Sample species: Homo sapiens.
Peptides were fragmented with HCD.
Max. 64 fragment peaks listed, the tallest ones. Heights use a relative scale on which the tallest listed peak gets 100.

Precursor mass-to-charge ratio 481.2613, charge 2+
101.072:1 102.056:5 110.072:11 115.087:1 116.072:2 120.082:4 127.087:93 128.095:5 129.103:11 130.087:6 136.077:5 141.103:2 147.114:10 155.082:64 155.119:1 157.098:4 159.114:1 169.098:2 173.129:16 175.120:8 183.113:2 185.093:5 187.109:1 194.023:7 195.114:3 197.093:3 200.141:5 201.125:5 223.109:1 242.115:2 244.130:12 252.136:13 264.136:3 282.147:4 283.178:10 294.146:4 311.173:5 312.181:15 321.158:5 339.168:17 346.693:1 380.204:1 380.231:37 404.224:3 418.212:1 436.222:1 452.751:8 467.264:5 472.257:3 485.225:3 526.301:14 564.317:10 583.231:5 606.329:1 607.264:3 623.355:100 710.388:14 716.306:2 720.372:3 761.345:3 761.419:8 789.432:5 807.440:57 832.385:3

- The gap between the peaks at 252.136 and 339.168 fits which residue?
  For a gap of 87.032, the match is serine (S), with residue mass 87.032.

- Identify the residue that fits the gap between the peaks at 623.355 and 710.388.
  The gap equals 87.033 and corresponds to serine (S), which has a residue mass of 87.032.

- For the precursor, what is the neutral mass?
  960.508 Da, from (m/z − 1.00728) × 2.

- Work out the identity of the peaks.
  y6 623.355
a2 127.087
b2 155.082
y8 807.440
b4 339.168
y6²⁺ 312.181
y7 710.388
y5 526.301
b3 252.136
y1-H2O 129.103
y1 147.114
y9²⁺ 452.751
y1-NH3 130.087
PS internal 185.093
a4 311.173
y8-H2O 789.432
b4-H2O 321.158
PS-CO internal 157.098
PPS internal 282.147
precursor-H2O²⁺ 472.257
PPS-H2O internal 264.136
y8²⁺ 404.224
PP internal 195.114
y6-NH3 606.329
Imm-Q 101.072
b5 436.222
y7-H2O²⁺ 346.693
b5-H2O 418.212

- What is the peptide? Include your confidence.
  GPPSPPGQPK
Est. probability: 99%

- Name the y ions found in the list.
  y1, y5, y6, y7, y8 and y9.